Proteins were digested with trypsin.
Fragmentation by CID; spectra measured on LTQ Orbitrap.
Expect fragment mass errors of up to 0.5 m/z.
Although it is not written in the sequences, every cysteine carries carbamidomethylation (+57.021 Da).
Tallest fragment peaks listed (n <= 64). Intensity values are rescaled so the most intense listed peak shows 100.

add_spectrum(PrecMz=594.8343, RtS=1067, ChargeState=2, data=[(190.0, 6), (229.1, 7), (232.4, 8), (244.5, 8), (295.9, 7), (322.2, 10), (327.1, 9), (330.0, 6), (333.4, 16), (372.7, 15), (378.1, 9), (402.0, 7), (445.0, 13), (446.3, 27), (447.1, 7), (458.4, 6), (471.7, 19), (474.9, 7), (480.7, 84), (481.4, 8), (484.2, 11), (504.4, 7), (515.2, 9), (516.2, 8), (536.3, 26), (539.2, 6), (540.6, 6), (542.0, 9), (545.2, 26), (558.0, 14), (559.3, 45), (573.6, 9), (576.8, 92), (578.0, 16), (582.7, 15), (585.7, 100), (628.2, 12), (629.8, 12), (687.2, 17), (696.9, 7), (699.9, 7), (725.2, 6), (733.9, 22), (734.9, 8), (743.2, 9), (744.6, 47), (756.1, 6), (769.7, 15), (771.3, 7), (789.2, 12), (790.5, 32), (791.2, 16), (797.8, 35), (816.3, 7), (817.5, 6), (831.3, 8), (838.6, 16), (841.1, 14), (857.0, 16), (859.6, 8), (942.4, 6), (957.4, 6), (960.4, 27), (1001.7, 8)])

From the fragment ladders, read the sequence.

Precursor neutral mass is 1187.654 Da (m/z 594.8343, charge state 2+).

y ladder, starting at 19.018 for water plus a proton, read from the C-terminus:
y? 333.4: +314.4 = a gap (could be K/Q + W, in either order)
y? 446.3: +112.9 = L/I
y? 559.3: +113.0 = L/I
y? 687.2: +127.9 = K/Q
y? 744.6: +57.4 = G
y? 859.6: +115.0 = D
y? 960.4: +100.8 = T
Beyond the last y ion, up to the whole peptide (MH+): 228.3 = a gap (could be D + L/I, or E + V, or M + P, or N + N, in either order)

Stepping through the b ions from the N-terminus, beginning from a proton (1.007):
b2 229.1: +228.1 = a gap (could be D + L/I, or E + V, or M + P, or N + N, in either order)
b3 330.0: +100.9 = T
b4 445.0: +115.0 = D
b? 743.2: +298.2 = a gap, left open
b? 957.4: +214.2 = a gap (could be D + V, or L/I + T, in either order)
Going from the last b ion to the whole peptide (MH+ minus water): 213.3 = a gap (could be G + R, or N + V, in either order)

Between the cleavages of b 957.4 and y 333.4, by the precursor mass: 101.1 = T

That gives <228.1>TDG(K/Q)LLT<213.3>; these steps do not settle the rest. Mass does not tell L from I, so L stands for either.

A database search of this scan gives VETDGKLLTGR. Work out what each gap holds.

VE accounts for the 228.1 gap (calc. 228.111).
GR accounts for the 213.3 gap (calc. 213.123).
Calculated mass 1187.651 Da; observed 1187.654 Da.

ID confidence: firm
Assigned peaks:
- 229.1: b2
- 330.0: b3
- 333.4: y3
- 445.0: b4
- 446.3: y4
- 480.7: y9 2+
- 484.2: b5-H2O
- 545.2: y10 2+
- 559.3: y5
- 585.7: p-H2O 2+
- 687.2: y6
- 725.2: b7-H2O
- 743.2: b7
- 744.6: y7
- 859.6: y8
- 942.4: y9-H2O
- 957.4: b9
- 960.4: y9